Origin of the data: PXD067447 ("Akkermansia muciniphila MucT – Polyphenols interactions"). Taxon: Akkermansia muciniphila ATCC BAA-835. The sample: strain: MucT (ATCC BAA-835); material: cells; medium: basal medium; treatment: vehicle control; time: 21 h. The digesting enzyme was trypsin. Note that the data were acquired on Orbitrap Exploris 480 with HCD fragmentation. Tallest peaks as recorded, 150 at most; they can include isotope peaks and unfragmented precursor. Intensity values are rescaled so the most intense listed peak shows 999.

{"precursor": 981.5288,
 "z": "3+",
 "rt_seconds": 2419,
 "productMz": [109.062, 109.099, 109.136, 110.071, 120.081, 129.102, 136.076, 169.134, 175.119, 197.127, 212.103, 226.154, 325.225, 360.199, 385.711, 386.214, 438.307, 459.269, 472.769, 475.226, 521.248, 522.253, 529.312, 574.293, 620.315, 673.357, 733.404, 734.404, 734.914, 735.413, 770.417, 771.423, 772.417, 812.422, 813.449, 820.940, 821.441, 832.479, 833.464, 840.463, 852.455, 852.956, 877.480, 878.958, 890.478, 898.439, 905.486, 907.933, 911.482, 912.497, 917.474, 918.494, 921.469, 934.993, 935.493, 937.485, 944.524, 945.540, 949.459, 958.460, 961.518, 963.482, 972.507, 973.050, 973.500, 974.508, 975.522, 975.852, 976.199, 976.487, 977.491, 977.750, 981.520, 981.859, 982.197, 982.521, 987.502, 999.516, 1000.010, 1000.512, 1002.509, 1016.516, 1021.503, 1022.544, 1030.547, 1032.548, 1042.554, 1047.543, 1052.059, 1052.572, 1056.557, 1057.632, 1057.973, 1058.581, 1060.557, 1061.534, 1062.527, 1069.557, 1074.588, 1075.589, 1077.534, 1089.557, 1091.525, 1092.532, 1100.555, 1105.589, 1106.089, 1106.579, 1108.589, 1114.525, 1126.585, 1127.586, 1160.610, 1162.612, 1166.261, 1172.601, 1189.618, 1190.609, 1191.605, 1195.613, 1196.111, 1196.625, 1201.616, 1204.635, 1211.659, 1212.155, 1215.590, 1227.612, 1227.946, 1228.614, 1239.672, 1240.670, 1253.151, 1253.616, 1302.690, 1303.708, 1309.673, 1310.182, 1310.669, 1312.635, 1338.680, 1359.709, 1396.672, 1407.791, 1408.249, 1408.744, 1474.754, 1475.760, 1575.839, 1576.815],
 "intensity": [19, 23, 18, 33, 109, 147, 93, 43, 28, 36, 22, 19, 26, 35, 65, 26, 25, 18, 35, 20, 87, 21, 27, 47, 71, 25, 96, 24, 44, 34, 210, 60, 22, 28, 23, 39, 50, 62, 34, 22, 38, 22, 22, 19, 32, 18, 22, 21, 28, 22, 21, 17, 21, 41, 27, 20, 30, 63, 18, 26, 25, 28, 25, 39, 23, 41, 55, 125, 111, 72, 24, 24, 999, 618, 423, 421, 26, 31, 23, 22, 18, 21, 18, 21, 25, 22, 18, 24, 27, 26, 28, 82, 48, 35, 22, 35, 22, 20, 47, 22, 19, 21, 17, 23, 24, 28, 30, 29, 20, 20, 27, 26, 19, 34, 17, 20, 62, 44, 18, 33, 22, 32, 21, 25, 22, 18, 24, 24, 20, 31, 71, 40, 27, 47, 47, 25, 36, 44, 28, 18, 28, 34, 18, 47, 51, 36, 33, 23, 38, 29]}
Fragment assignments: 175.119 = y1, 521.248 = y5, 620.315 = y6, 733.404 = y7, 832.479 = y8, 945.540 = y9, 1074.588 = y10, 1189.618 = y11, 1302.690 = y12, 1474.754 = y14, 852.455 = y16++, 1052.059 = y21++, 1108.589 = y22++, 1195.613 = y23++, 1253.151 = y24++, 1309.673 = y25++, 226.154 = b2, 325.225 = b3, 438.307 = b4, 840.463 = b7, 911.482 = b8, 1069.557 = b10, 1126.585 = b11, 1239.672 = b12, 734.914 = b14++, 820.940 = b16++, 877.480 = b17++, 934.993 = b18++, 999.516 = b19++, 1105.589 = b21++, 1211.659 = b23++, 1172.601 = y11-NH3, 972.507 = y19-NH3++, 812.422 = b16-NH3++, 1047.543 = b20-NH3++, 975.522 = parent-H2O+++, 975.852 = parent-NH3+++, 981.520 = parent+++, 522.253 = y5 isotope, 734.404 = y7 isotope, 735.413 = b14++ isotope, 821.441 = b16++ isotope, 852.956 = y16++ isotope, 935.493 = b18++ isotope, 981.859 = parent+++ isotope, 982.197 = parent+++ 2nd isotope, 1000.010 = b19++ isotope, 1000.512 = b19++ 2nd isotope, 1075.589 = y10 isotope, 1106.089 = b21++ isotope, 1127.586 = b11 isotope, 1196.111 = y23++ isotope, 1212.155 = b23++ isotope, 1240.670 = b12 isotope, 1310.182 = y25++ isotope, 1475.760 = y14 isotope
Rank 1: KPVLDC(pam)IAASGLKTGDIDELVLVGGMTR
How sure: 0.70
Not ruled out: none